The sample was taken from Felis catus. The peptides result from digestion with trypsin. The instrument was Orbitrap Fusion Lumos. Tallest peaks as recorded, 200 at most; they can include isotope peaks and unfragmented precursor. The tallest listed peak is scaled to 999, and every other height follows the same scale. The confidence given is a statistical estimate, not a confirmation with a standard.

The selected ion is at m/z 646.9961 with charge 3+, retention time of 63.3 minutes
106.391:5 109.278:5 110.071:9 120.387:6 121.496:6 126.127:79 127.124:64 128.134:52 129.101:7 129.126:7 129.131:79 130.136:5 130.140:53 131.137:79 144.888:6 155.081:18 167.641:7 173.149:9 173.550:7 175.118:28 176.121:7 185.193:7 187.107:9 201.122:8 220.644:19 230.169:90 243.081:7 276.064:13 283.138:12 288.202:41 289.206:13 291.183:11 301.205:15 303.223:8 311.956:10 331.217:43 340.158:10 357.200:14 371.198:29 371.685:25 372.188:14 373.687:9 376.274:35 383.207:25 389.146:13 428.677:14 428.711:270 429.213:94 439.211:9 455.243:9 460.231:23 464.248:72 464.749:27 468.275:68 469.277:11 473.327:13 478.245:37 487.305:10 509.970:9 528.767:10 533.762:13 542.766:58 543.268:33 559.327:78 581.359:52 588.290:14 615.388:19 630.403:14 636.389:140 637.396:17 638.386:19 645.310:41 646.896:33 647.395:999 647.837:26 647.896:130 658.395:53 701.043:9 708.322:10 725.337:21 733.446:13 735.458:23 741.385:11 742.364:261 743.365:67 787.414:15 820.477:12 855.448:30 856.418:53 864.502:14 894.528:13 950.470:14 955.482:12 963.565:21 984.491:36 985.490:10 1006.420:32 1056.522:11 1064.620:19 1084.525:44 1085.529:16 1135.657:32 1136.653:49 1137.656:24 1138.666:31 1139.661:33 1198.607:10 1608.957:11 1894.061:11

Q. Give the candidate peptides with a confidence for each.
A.
1. (tmt)-THLC(cam)DVEIPGQGPMR, probability 99%

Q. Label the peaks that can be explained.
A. immonium H 110.071, reporter 126.127, reporter 127.124, reporter 128.134, reporter 129.126, reporter 129.131, reporter 130.136, reporter 130.140, reporter 131.137, internal PG 155.081, y1 175.118, y1 M+1 176.121, cleaved tag 230.169, internal C(cam)D 276.064, internal PGQ 283.138, b3²⁺ 291.183, a1 303.223, b1 331.217, internal PGQG 340.158, b4²⁺ 371.198, y7²⁺ 371.685, y7²⁺ M+1 372.188, internal LC(cam)D 389.146, b5²⁺ 428.711, b5²⁺ M+1 429.213, y4 460.231, b2 468.275, b2 M+1 469.277, b6²⁺ 478.245, b7-H2O²⁺ 533.762, b7²⁺ 542.766, b7²⁺ M+1 543.268, b3 581.359, y5 588.290, y6 645.310, y7-NH3 725.337, b4 741.385, y7 742.364, y7 M+1 743.365, y8 855.448, b5 856.418, b6 955.482, y9 984.491, y9 M+1 985.490, b7 1084.525, b7 M+1 1085.529